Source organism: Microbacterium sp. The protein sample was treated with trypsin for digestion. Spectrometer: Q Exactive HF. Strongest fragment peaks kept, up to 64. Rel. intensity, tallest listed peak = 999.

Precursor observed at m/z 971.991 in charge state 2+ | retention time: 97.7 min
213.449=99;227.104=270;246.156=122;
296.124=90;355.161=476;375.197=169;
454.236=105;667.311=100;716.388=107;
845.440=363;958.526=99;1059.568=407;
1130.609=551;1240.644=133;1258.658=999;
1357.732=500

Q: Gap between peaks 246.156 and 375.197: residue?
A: For a gap of 129.041, the match is glutamate (E), with residue mass 129.043.

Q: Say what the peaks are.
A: 246.16 y2; 375.20 y3; 716.39 y6; 845.44 y7; 958.53 y8; 1059.57 y9; 1130.61 y10; 1258.66 y11; 1357.73 y12; 1240.64 y11-H2O; 667.31 b7-H2O; 227.10 int(PE); 355.16 int(PEQ)

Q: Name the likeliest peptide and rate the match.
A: SGSPEQVQATIEILDEAR, 0.99

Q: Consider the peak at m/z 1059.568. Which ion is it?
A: mz=1059.568; ion=y9; description=the last 9 residues (TIEILDEAR), charge 1+

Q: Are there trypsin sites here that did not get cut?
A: None present.